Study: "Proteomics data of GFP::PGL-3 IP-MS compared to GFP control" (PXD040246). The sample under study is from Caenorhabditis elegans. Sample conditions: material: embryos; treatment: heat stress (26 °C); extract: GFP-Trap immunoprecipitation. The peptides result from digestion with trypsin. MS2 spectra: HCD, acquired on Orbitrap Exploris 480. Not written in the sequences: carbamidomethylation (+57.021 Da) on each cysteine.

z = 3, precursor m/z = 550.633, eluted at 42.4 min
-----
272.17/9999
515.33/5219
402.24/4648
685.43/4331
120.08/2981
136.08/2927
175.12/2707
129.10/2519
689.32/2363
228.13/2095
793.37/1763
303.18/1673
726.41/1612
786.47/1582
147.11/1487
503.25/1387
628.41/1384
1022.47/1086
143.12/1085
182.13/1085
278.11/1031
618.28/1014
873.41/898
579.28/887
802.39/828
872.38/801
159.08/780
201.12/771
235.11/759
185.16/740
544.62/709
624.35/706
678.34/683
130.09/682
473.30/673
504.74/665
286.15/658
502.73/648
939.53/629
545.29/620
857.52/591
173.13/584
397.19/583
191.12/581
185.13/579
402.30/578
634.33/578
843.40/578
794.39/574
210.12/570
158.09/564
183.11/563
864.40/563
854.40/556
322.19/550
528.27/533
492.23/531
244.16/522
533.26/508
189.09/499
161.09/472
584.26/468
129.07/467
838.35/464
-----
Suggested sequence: STKDFVDATGILVQR
Certainty: very strong
Modified residues: none; Theoretical neutral mass: 1648.8784 Da; Explained intensity: 45%; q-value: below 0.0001; Observed mass: 1648.877 Da
Labelled peaks:
m/z 120.08: imm. F
m/z 158.09: y1-NH3
m/z 159.08: internal TG
m/z 161.09: a2
m/z 175.12: y1
m/z 189.09: b2
m/z 228.13: internal VQ
m/z 286.15: y2-NH3
m/z 303.18: y2
m/z 397.19: b7 2+
m/z 402.24: y3
m/z 502.73: b10-H2O 2+
m/z 515.33: y4
m/z 544.62: parent-H2O 3+
m/z 579.28: b5
m/z 628.41: y5
m/z 678.34: b6
m/z 685.43: y6
m/z 786.47: y7
m/z 793.37: b7
m/z 857.52: y8
m/z 864.40: b8
m/z 1022.47: b10